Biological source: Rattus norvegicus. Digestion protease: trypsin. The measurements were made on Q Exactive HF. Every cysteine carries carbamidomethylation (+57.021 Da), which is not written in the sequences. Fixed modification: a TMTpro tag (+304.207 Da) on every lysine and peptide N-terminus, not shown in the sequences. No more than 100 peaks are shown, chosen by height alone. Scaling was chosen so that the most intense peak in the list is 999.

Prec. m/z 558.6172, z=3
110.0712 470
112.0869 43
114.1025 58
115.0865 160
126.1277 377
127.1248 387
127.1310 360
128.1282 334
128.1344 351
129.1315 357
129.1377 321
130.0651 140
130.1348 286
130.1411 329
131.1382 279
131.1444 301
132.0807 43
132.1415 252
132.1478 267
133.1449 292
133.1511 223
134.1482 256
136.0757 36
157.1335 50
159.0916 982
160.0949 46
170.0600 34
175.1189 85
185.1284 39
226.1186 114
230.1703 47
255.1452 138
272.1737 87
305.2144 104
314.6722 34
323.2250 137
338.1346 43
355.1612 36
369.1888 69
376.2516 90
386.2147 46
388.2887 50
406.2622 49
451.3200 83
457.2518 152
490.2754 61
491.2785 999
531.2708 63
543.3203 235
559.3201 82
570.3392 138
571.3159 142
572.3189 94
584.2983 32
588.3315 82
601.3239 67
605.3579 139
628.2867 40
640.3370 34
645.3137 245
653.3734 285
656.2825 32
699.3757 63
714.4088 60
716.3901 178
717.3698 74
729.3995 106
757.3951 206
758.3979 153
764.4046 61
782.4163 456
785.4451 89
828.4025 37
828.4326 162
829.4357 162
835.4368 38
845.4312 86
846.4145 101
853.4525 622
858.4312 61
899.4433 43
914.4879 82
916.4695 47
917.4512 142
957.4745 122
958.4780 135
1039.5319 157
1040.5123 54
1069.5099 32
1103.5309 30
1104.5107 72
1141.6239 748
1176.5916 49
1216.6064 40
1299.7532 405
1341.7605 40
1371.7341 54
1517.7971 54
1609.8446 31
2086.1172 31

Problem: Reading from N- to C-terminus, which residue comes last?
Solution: Residue: arginine (R).

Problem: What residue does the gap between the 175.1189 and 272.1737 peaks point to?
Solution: The two peaks differ by 97.0548; this matches proline (P), residue mass 97.0528.

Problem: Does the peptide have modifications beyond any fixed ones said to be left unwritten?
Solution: Yes; oxidation on M6.

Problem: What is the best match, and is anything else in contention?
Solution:
- EHWAEM[Oxidation]LANPR | 99%

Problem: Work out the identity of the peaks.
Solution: y1 at 175.1189, y2 at 272.1737, y3 at 386.2147, y4 at 457.2518, y5 at 570.3392, y6 at 717.3698, y7 at 846.4145, y8 at 917.4512, y9 at 1103.5309, b2 at 571.3159, b3 at 757.3951, b4 at 828.4326, b5 at 957.4745, b6 at 1104.5107, y2-NH3 at 255.1452, y3-NH3 at 369.1888, y6-CH4SO at 653.3734, y7-CH4SO at 782.4163, y7-H2O at 828.4025, y8-CH4SO at 853.4525, y8-H2O at 899.4433, y9-CH4SO at 1039.5319, y10-CH4SO at 1176.5916, b6-CH4SO at 1040.5123, a1 at 406.2622, a2 at 543.3203, a3 at 729.3995, imm H at 110.0712, imm R-NH3 at 112.0869, imm W at 159.0916, whole tag at 305.2144, reporter at 126.1277, reporter at 127.1248, reporter at 127.1310, reporter at 128.1282, reporter at 128.1344, reporter at 129.1315, reporter at 129.1377, reporter at 130.1348, reporter at 130.1411, reporter at 131.1382, reporter at 131.1444, reporter at 132.1415, reporter at 132.1478, reporter at 133.1449, reporter at 133.1511, reporter at 134.1482, imm W isotope at 160.0949, b2 isotope at 572.3189, b3 isotope at 758.3979, b4 isotope at 829.4357, b5 isotope at 958.4780

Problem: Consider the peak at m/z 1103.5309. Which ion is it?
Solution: What appears at m/z 1103.5309 is y9, namely the last 9 residues (WAEMLANPR), charge 1+.

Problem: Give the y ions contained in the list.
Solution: y1, y2, y3, y4, y5, y6, y7, y8 and y9.

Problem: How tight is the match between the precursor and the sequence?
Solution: Compared with the calculated m/z (558.6178), the error amounts to -1.1 ppm.

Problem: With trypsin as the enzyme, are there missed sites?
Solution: Zero.